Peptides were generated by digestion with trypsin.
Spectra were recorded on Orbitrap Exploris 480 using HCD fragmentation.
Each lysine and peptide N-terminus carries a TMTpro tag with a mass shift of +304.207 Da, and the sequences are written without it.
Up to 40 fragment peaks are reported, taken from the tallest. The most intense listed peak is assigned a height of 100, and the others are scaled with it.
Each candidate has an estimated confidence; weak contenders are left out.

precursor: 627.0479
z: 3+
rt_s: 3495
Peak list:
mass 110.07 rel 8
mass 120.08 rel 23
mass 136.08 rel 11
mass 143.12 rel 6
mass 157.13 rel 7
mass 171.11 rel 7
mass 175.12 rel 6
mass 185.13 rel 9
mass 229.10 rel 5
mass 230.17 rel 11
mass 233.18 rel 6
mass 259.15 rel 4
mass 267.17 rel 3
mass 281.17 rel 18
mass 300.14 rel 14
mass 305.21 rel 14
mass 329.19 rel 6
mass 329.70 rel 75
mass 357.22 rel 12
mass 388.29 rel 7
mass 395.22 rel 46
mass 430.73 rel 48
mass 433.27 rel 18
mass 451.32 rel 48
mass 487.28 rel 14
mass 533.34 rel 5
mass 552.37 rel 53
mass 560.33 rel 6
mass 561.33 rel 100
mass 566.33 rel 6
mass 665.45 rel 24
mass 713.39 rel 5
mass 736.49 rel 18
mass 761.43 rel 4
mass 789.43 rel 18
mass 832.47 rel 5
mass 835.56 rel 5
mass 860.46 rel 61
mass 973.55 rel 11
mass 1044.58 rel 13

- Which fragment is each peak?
  143.12 [internal-AV-CO], 157.13 [internal-AL-CO], 171.11 [internal-AV], 185.13 [internal-AL], 229.10 [internal-PM], 300.14 [internal-PMA], 305.21 [whole tag], 433.27 [b1], 451.32 [y1], 533.34 [a2], 552.37 [y2], 561.33 [b2], 665.45 [y3], 736.49 [y4], 761.43 [a4], 789.43 [b4], 832.47 [a5], 835.56 [y5], 860.46 [b5], 973.55 [b6], 1044.58 [b7]

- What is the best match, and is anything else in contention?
  QQPMALAVALTK (confidence 99%)

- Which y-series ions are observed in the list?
  y1, y2, y3, y4 and y5.

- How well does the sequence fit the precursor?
  A theoretical m/z of 627.0492 puts the error at -2.1 ppm.

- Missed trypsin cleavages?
  Missed sites: 0.